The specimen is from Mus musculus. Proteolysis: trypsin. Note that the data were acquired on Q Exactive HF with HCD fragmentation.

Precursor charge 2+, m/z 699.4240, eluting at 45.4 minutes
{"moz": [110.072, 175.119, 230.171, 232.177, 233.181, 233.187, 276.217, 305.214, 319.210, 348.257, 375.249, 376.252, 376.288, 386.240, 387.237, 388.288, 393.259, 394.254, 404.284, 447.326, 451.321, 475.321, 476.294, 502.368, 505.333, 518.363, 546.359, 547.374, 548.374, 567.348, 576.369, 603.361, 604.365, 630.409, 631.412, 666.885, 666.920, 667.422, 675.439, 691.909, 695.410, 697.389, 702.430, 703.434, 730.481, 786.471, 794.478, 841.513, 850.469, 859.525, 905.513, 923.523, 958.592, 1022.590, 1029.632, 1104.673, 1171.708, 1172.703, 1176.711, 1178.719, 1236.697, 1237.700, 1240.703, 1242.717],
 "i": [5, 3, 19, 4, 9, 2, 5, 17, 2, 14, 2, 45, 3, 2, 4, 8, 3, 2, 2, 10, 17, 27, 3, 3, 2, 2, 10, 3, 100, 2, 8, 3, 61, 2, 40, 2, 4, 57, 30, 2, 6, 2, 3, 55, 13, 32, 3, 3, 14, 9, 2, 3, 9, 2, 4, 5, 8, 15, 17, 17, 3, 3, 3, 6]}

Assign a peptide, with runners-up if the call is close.
#1 (tmtpro)-AVEVM(ox)PK(tmtpro) (prob. 99%)

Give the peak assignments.
548.37 y2
604.37 b3
667.42 p-CH4SO++
703.43 b4
376.25 b1
631.41 y3-CH4SO
786.47 b5-CH4SO
675.44 a4
475.32 b2
451.32 y1
305.21 tag ion
850.47 b5
348.26 a1
730.48 y4-CH4SO
447.33 a2
859.53 y5-CH4SO
958.59 y6-CH4SO
576.37 a3
695.41 y3
794.48 y4
923.52 y5
1022.59 y6
905.51 y5-H2O

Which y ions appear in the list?
y1, y2, y3, y4, y5 and y6.

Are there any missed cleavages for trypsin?
The peptide contains none.

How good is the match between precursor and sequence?
The calculated m/z comes out at 699.4195, for an error of +6.4 ppm.